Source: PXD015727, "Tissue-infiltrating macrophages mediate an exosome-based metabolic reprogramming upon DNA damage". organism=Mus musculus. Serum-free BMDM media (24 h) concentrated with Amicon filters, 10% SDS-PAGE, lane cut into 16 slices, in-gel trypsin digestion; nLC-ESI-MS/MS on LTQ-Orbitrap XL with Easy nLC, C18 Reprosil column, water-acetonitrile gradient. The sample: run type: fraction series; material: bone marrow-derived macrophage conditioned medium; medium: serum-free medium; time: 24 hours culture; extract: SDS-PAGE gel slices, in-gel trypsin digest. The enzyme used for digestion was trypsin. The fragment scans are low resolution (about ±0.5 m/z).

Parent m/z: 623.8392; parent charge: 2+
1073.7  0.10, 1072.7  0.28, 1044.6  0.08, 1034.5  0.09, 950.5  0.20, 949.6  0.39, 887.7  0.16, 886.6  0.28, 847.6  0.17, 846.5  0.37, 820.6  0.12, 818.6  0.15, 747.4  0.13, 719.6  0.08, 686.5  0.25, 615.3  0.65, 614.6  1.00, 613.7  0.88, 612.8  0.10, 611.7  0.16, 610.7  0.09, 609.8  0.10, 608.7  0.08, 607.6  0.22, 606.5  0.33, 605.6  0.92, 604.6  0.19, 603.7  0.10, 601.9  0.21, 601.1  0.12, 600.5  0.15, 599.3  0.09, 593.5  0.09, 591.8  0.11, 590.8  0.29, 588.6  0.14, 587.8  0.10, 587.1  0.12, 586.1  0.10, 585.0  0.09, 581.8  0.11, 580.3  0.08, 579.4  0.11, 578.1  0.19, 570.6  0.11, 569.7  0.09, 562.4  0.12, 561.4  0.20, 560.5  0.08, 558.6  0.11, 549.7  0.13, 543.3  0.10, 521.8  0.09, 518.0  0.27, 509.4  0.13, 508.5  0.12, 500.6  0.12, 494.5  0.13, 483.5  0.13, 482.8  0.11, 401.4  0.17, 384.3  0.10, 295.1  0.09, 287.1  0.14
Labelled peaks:
y3 +PER: 401.4
y6 +SVV: 686.5
y8 +AE: 886.6
b4: 561.4
b7 +SVV: 846.5
b9 +PE: 1072.7
y3-NH3: 384.3
prec-H2O++: 614.6
b7 13C: 847.6
y8 13C: 887.7
b9 13C: 1073.7
Best candidate: (+57.02)-FRAESVVPER
Match confidence: more likely than not, 80%
Not ruled out: none of these - less likely, 20%
Neutral mass: 1245.664 Da